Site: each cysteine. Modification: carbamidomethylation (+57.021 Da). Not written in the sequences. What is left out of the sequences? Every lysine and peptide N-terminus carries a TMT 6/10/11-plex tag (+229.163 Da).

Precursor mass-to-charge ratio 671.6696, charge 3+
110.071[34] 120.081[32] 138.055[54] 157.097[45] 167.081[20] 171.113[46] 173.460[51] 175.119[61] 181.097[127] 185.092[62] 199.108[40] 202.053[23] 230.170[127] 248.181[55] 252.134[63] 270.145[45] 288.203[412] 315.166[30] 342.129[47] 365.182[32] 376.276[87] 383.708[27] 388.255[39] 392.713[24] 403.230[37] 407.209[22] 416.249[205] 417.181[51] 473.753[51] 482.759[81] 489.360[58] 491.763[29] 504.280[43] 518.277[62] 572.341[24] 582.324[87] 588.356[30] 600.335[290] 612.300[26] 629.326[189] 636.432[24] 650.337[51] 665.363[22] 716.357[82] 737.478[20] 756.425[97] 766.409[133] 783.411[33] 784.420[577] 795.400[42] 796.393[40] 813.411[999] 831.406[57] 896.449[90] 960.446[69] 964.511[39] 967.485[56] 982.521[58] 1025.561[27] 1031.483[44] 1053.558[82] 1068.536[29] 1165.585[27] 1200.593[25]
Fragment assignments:
| m/z | ion |
|---|---|
| 175.119 | y_1 |
| 288.203 | y_2 |
| 403.230 | y_3 |
| 629.326 | y_5 |
| 315.166 | y_5++ |
| 716.357 | y_6 |
| 813.411 | y_7 |
| 407.209 | y_7++ |
| 960.446 | y_8 |
| 1031.483 | y_9 |
| 416.249 | b_1 |
| 600.335 | b_3 |
| 784.420 | b_5 |
| 982.521 | b_7 |
| 1053.558 | b_8 |
| 1200.593 | b_9 |
| 612.300 | y_5-NH3 |
| 795.400 | y_7-H2O |
| 896.449 | y_8-CH4SO |
| 967.485 | y_9-CH4SO |
| 1068.536 | y_10-CH4SO |
| 1165.585 | y_11-CH4SO |
| 582.324 | b_3-H2O |
| 766.409 | b_5-H2O |
| 964.511 | b_7-H2O |
| 388.255 | a_1 |
| 572.341 | a_3 |
| 756.425 | a_5 |
| 1025.561 | a_8 |
| 650.337 | prec-CH4SO+++ |
| 157.097 | internal PS-CO |
| 167.081 | internal PS-H2O |
| 171.113 | internal PT-CO |
| 181.097 | internal PT-H2O |
| 185.092 | internal PS |
| 199.108 | internal PT |
| 252.134 | internal PTA-H2O |
| 270.145 | internal PTA |
| 342.129 | internal PED |
| 417.181 | internal PTAM[Oxidation] |
| 230.170 | tag ion |
Rank 1: WPSPSPTAM[Oxidation]PSPEDLR (prob. 99%)
Mods: oxidation on M9; Chemical formula: C86[13C]4H138N21[15N]O28S; Matched intensity: 83%; Cleavages seen: 11 of 15; Source protein: Protein MENT (MENT, Q9BUN1); Protein's organism: Homo sapiens; Observed mass: 2011.987 Da; Residues whose order the peaks leave open: P2-S3, P4-S5, P6-T7, P12-E13

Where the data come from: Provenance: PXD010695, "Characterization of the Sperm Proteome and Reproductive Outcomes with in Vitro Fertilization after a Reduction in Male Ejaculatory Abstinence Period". The material is from Homo sapiens. Proteins were subjected to digestion with trypsin. Measured on Orbitrap Fusion (HCD).